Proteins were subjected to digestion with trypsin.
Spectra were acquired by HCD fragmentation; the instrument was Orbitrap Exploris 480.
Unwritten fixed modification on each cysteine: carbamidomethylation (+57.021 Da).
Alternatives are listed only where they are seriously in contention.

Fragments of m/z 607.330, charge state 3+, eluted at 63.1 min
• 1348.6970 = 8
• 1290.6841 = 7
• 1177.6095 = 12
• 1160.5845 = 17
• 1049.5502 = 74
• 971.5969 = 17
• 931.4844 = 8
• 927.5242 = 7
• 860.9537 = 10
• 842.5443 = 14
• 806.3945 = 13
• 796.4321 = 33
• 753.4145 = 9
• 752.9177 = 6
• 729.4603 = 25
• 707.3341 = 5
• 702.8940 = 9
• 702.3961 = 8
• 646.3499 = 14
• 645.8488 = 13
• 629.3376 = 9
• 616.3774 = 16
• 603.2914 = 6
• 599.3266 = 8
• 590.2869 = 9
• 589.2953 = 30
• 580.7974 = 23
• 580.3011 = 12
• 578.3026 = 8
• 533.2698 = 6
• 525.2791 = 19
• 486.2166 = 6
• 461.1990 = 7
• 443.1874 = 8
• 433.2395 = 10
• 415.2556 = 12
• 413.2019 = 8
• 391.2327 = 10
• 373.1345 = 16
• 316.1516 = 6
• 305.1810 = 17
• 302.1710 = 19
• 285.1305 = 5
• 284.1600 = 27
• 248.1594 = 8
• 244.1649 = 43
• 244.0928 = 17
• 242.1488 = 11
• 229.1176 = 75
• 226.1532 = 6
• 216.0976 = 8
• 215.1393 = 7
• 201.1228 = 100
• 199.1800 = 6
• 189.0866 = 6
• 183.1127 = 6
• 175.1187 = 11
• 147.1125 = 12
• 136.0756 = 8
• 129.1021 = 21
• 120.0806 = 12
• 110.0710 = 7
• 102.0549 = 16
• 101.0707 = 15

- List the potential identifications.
  VESTLIQPSHVTHFPK
Confidence in the match: high, 99%

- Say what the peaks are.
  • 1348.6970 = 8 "?"
• 1290.6841 = 7 "y11"
• 1177.6095 = 12 "y10"
• 1160.5845 = 17 "y10-NH3"
• 1049.5502 = 74 "y9"
• 971.5969 = 17 "?"
• 931.4844 = 8 "?"
• 927.5242 = 7 "?"
• 860.9537 = 10 "y15 2+"
• 842.5443 = 14 "?"
• 806.3945 = 13 "?"
• 796.4321 = 33 "y14 2+"
• 753.4145 = 9 "b7-H2O"
• 752.9177 = 6 "y13 2+"
• 729.4603 = 25 "?"
• 707.3341 = 5 "?"
• 702.8940 = 9 "y12 2+ iso1"
• 702.3961 = 8 "y12 2+"
• 646.3499 = 14 "y11 2+ iso1"
• 645.8488 = 13 "y11 2+"
• 629.3376 = 9 "y5"
• 616.3774 = 16 "?"
• 603.2914 = 6 "?"
• 599.3266 = 8 "?"
• 590.2869 = 9 "?"
• 589.2953 = 30 "?"
• 580.7974 = 23 "y10-NH3 2+"
• 580.3011 = 12 "y10-H2O 2+"
• 578.3026 = 8 "?"
• 533.2698 = 6 "?"
• 525.2791 = 19 "y9 2+"
• 486.2166 = 6 "?"
• 461.1990 = 7 "?"
• 443.1874 = 8 "?"
• 433.2395 = 10 "y7 2+"
• 415.2556 = 12 "internal-STLI"
• 413.2019 = 8 "?"
• 391.2327 = 10 "y3"
• 373.1345 = 16 "?"
• 316.1516 = 6 "b3"
• 305.1810 = 17 "?"
• 302.1710 = 19 "internal-STL"
• 285.1305 = 5 "?"
• 284.1600 = 27 "internal-STL-H2O"
• 248.1594 = 8 "?"
• 244.1649 = 43 "y2"
• 244.0928 = 17 "?"
• 242.1488 = 11 "internal-IQ"
• 229.1176 = 75 "b2"
• 226.1532 = 6 "y2-H2O"
• 216.0976 = 8 "?"
• 215.1393 = 7 "internal-TL"
• 201.1228 = 100 "a2"
• 199.1800 = 6 "?"
• 189.0866 = 6 "internal-ST"
• 183.1127 = 6 "?"
• 175.1187 = 11 "?"
• 147.1125 = 12 "y1"
• 136.0756 = 8 "?"
• 129.1021 = 21 "y1-H2O"
• 120.0806 = 12 "F immonium"
• 110.0710 = 7 "H immonium"
• 102.0549 = 16 "E immonium"
• 101.0707 = 15 "Q immonium"

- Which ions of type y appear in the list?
  y1, y2, y3, y5, y7, y9, y10, y11, y12, y13, y14 and y15.

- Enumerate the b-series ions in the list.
  b2 and b3.

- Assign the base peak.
  m/z 201.1228: a2, the first 2 residues (VE), charge 1+, minus CO.